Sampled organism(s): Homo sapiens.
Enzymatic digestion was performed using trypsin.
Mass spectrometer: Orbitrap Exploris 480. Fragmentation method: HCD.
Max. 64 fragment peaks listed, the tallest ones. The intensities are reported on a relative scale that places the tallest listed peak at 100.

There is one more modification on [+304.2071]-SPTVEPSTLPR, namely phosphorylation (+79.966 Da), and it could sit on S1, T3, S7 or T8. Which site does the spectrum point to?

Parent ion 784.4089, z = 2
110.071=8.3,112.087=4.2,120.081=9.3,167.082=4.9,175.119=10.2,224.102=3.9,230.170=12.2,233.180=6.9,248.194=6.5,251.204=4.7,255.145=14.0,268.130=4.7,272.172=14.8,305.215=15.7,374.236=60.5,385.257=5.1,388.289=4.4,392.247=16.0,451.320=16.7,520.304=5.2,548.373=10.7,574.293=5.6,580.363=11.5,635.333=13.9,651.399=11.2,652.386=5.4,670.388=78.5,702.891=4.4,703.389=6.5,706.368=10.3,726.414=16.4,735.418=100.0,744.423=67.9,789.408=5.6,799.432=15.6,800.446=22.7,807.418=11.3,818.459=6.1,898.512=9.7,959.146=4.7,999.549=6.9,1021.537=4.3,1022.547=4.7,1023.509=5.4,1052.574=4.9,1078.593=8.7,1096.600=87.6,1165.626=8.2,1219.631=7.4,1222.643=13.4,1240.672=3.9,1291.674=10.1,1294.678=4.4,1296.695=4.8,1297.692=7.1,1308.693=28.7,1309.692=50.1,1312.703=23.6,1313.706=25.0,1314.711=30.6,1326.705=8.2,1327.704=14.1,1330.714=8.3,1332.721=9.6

The modification must be on S1, not on T3, to fit y9 at 999.549 and y10 at 1096.600. y6 at 670.388, y7 at 799.432 and y10 at 1096.600 can be matched with the modification on S1, but not with it on S7. Judged by y6 at 670.388, y7 at 799.432 and y10 at 1096.600, the fit is to S1 and not to T8. Position of the modification: S1. Written out: [+304.2071]-S[+79.9663]PTVEPSTLPR.

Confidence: confident
Annotated peaks:
175.12: y1
272.17: y2
385.26: y3
670.39: y6
799.43: y7
999.55: y9
1096.60: y10
255.15: y2-17
1078.59: y10-18
800.45: b5-98
735.42: prec-98^2+
112.09: Imm-R-17
305.22: cleaved tag